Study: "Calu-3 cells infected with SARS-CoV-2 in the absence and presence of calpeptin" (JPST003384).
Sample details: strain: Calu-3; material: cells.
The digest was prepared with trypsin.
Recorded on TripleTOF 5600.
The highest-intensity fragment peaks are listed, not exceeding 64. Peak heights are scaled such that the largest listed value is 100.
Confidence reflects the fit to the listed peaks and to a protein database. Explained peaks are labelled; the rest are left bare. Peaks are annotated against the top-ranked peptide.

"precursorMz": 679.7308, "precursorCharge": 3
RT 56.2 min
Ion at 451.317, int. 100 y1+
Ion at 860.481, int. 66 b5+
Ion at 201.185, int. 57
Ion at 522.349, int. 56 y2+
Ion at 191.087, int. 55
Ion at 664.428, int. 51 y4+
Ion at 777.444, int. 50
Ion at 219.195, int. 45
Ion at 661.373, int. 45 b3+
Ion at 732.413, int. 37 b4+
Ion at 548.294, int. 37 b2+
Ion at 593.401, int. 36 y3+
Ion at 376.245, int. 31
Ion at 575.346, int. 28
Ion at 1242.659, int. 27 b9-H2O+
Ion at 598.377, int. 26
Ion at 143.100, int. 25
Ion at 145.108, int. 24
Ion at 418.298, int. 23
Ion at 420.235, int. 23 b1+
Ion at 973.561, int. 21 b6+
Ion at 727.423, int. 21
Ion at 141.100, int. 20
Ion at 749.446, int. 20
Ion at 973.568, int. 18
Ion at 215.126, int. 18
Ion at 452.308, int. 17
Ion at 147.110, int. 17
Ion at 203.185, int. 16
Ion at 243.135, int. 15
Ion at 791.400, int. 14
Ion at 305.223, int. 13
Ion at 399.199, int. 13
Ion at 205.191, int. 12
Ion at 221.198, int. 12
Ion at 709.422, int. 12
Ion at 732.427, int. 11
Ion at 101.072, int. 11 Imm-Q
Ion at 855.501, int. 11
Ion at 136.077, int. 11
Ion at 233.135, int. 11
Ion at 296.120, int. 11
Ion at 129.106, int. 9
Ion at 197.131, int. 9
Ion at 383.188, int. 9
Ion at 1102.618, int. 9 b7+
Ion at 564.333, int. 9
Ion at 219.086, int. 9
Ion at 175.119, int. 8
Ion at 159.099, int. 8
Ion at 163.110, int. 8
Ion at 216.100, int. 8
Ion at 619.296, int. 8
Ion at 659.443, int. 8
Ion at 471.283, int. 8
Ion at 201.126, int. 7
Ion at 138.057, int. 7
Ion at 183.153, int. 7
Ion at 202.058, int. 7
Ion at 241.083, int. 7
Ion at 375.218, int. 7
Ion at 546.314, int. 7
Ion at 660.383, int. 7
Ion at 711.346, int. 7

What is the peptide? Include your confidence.
(+304.21)-DQIAQLEASLAAAK(+304.21) (99%)

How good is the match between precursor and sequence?
Taking 679.7315 as the calculated m/z, the error equals -1.1 ppm.

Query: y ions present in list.
y1, y2, y3 and y4.